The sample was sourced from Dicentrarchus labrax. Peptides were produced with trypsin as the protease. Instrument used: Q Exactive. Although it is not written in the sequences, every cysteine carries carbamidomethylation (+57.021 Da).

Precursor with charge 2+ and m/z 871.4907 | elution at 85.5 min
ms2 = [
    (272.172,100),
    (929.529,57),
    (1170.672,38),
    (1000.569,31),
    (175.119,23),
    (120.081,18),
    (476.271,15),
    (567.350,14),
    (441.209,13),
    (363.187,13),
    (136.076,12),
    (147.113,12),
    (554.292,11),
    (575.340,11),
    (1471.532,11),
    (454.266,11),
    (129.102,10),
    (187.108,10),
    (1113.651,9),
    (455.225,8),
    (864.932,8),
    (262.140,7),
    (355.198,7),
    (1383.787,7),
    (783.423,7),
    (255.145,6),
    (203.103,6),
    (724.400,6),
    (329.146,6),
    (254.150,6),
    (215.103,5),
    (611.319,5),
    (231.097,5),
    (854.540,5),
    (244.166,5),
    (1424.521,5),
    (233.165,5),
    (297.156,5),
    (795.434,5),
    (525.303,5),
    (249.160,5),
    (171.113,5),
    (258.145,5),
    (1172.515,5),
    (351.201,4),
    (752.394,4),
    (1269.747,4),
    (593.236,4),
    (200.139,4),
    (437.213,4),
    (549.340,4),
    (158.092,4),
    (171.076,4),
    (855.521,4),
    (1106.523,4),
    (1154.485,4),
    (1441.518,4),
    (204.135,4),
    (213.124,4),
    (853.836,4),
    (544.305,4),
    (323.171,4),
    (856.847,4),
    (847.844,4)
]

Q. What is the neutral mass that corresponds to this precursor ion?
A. 1740.967 Da, which is the difference m/z − 1.00728 multiplied by 2.

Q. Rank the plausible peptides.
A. LGTSGGVGLAPGTVVITDK, near certain

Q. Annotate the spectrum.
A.
  929.529 y9
  1170.672 y12
  1000.569 y10
  476.271 y4
  567.350 int. PGTVVI
  363.187 y3
  147.113 y1
  554.292 b7-18
  575.340 y5
  454.266 int. PGTVV
  129.102 y1-18
  1113.651 y11
  455.225 b6-18
  262.140 y2
  355.198 int. PGTV
  1383.787 y15
  724.400 b9-18
  254.150 b3-18
  611.319 b8-18
  244.166 a3
  795.434 b10-18
  171.113 b2
  258.145 int. GTV
  1269.747 y13

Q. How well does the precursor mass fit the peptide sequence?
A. Theory gives m/z 871.4884; the error is then +2.7 ppm.

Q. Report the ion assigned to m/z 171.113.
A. m/z 171.113 = b2; the first 2 residues (LG), charge 1+.

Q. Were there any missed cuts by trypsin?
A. There are none.